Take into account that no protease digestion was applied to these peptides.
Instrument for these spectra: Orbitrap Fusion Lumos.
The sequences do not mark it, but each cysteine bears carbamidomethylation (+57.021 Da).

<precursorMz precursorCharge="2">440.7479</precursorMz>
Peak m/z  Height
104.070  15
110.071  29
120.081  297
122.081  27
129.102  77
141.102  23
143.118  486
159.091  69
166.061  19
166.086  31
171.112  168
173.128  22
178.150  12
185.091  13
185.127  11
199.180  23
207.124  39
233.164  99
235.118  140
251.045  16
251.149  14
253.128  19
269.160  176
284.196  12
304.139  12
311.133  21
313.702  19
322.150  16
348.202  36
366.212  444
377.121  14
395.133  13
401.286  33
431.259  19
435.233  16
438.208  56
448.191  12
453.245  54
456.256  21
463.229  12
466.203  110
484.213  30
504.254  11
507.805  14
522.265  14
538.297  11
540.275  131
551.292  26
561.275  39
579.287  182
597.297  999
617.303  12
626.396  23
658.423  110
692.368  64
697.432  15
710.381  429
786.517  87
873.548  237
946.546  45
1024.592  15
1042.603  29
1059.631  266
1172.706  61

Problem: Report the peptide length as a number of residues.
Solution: It contains 9 residues.

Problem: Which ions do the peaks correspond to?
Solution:
| m/z | ion |
|---|---|
| 269.160 | y(2) |
| 366.212 | y(3) |
| 453.245 | y(4) |
| 540.275 | y(5) |
| 597.297 | y(6) |
| 710.381 | y(7) |
| 171.112 | b(2) |
| 284.196 | b(3) |
| 251.149 | y(2)-H2O |
| 348.202 | y(3)-H2O |
| 435.233 | y(4)-H2O |
| 522.265 | y(5)-H2O |
| 579.287 | y(6)-H2O |
| 692.368 | y(7)-H2O |
| 143.118 | a(2) |
| 185.091 | int(SP) |
| 207.124 | int(PH-CO) |
| 235.118 | int(PH) |
| 304.139 | int(SPH-H2O) |
| 322.150 | int(SPH) |
| 110.071 | imm H |

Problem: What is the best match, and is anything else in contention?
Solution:
#1 GLIGSSPHL (prob. 99%)

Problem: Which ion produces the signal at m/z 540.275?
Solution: m/z 540.275 is labelled y(5), which refers to the last 5 residues (SSPHL), charge 1+.

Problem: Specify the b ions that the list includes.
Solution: b2 and b3.

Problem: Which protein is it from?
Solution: Histone-lysine N-methyltransferase 2C (KMT2C, Q8NEZ4, Homo sapiens), residues 1564 to 1572.